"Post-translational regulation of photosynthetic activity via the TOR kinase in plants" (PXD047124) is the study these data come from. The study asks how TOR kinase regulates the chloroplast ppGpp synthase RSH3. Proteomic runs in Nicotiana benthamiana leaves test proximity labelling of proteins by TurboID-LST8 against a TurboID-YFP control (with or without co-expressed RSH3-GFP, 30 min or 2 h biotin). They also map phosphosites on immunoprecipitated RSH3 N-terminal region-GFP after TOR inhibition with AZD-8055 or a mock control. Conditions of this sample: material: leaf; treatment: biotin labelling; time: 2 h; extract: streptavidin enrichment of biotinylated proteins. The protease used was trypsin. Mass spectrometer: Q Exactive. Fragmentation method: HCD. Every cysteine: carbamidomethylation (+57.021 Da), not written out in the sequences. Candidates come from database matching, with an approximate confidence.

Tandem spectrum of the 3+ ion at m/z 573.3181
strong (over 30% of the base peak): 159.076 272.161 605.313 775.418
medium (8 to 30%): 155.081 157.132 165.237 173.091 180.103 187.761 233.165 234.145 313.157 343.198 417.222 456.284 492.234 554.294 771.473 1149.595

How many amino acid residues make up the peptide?
Length: 16 residues.

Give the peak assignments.
b2+ = 159.076; y3-H2O++ = 173.091; y2+ = 234.145; b3+ = 272.161; b4+ = 343.198; b5+ = 456.284; y4+ = 492.234; y5+ = 605.313; y7+ = 775.418; y10+ = 1149.595

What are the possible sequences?
SALAILM(ox)NLGLIEESK
Reliability: very strong

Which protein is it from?
Methylenetetrahydrofolate reductase (LOC104233360, A0A1U7WYR3, Nicotiana sylvestris), residues 292 to 307; the same sequence is also encoded elsewhere (other genes: 2).

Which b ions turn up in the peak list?
b2, b3, b4 and b5.

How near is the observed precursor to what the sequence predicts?
Using the theoretical m/z of 573.3183, one obtains an error of -0.4 ppm.

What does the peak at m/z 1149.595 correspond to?
The ion y10+ gives the peak at m/z 1149.595; it corresponds to the last 10 residues (MNLGLIEESK), charge 1+.